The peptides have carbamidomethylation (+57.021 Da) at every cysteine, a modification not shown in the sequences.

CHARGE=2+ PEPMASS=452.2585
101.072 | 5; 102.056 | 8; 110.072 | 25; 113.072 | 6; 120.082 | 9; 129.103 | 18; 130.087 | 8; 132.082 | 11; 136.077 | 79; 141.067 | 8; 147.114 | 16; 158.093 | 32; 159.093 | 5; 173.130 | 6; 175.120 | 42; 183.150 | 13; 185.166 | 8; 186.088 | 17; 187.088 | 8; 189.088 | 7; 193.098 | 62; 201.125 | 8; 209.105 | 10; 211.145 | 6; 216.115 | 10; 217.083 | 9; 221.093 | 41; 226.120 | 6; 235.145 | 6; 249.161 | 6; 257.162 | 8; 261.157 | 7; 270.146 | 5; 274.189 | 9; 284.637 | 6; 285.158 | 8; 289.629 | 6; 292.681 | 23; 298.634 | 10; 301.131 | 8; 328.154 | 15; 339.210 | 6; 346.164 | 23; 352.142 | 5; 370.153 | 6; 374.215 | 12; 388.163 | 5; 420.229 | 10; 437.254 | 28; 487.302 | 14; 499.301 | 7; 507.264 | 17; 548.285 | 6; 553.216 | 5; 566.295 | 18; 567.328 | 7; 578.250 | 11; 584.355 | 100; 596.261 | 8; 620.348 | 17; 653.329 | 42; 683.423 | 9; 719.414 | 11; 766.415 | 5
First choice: GYVPLQAR
Estimated probability: 99%
Molecular formula: C41H66N12O11; Mass error: +5.6 ppm; Bond coverage: 5 of 7; Organism: Candida albicans; Measured neutral mass: 902.502 Da
Peaks accounted for:
y5 584.355
imm. Y 136.077
a2 193.098
y1 175.120
b2 221.093
y1-17 158.093
y5(2+) 292.681
y4 487.302
int(PL-28) 183.150
y3 374.215
y6 683.423
y5-17 567.328
int(PL) 211.145
imm. Q 101.072

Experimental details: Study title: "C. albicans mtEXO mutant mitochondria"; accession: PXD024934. Taxon: Candida albicans. Recorded for this sample: material: isolated mitochondria; extract: FASP trypsin digest. The protease here was trypsin. MS instrument: LTQ Orbitrap Elite | fragmentation: HCD.